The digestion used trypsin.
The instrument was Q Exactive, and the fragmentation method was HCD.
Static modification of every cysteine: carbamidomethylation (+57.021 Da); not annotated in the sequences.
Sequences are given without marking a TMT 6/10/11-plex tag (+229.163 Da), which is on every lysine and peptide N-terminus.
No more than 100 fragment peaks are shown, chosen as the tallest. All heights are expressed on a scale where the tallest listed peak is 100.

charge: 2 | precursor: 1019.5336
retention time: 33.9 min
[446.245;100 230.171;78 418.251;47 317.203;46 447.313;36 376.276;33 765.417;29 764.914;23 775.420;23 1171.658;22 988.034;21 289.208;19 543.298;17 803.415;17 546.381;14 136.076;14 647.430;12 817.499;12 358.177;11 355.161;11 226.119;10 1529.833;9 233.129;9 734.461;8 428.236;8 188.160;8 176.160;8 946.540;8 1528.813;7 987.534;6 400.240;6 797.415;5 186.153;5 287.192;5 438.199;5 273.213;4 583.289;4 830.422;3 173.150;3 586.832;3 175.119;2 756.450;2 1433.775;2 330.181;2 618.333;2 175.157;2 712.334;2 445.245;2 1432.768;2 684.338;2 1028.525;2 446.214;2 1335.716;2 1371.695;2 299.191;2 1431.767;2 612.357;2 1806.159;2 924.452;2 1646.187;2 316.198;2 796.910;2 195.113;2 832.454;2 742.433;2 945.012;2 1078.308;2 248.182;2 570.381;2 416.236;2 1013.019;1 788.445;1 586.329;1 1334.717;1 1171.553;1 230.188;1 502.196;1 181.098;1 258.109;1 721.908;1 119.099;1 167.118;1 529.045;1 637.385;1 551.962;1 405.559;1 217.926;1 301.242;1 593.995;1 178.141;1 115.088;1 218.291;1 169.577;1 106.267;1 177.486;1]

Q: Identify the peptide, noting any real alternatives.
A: SEPPYPQEM[+15.9949]STVAK
Conf.: 99%

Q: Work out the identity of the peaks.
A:
ion	m/z
b2	446.25
cleaved tag	230.17
a2	418.25
b1	317.20
y2	447.31
y1	376.28
y12-CH4SO²⁺ 13C	765.42
y12-CH4SO²⁺	764.91
a5	775.42
y9-CH4SO	1171.66
a1	289.21
b3	543.30
b5	803.42
y3	546.38
imm Y	136.08
y4	647.43
y6-CH4SO	817.50
int(PPY)	358.18
int(PQE)	355.16
int(PQ)	226.12
y5	734.46
b2-H2O	428.24
y7-CH4SO	946.54
y12-CH4SO	1528.81
p-CH4SO²⁺	987.53
int(PPYPQ)	583.29
y11-CH4SO 13C2	1433.78
y9²⁺	618.33
int(PPYPQE)	712.33
y11-CH4SO 13C	1432.77
b7	1028.53
y10-CH4SO 13C	1335.72
y11-CH4SO	1431.77
y12²⁺	796.91
int(PP)	195.11
y9-CH4SO²⁺	586.33
y10-CH4SO	1334.72
int(PQEM[+15.9949])	502.20
int(QE)	258.11
int(PP-CO)	167.12

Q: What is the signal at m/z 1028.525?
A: m/z 1028.525 is identified as b7, representing the first 7 residues (SEPPYPQ), charge 1+.